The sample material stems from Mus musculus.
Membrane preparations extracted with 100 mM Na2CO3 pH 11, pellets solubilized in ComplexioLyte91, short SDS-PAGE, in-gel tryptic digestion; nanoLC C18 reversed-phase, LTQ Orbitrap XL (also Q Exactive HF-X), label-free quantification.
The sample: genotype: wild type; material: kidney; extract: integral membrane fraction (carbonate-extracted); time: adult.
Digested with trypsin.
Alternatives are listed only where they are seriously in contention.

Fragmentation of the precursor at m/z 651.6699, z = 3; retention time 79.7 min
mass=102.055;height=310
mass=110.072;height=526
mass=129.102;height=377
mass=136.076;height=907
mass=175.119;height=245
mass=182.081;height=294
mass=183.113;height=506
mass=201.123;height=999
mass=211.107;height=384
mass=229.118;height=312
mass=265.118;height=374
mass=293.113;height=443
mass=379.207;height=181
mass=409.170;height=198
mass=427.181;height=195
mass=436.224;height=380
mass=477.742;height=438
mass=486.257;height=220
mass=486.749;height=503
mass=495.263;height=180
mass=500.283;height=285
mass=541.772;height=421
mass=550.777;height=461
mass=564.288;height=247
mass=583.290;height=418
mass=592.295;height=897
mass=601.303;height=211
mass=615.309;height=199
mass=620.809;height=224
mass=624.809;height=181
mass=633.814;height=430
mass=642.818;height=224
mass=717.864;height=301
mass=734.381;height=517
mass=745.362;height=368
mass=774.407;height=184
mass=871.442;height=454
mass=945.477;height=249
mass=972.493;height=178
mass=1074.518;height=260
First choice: YELIK[Carbamidomethyl]YDVEKDEPVR
Confidence in the match: uncertain, 45%
Also possible: YELIKYD[Carbamidomethyl]VEKDEPVR, outside chance, 15%; YELIKYDVEK[Carbamidomethyl]DEPVR, outside chance, 10%; other, outside chance, 30%
Measured neutral mass: 1951.988 Da
What each peak is (top candidate):
175.12	y1
500.28	y4
615.31	y5
486.26	y8++
717.86	y11++
774.41	y12++
293.11	b2
477.74	y8-NH3++
265.12	a2
102.06	immonium E
136.08	immonium Y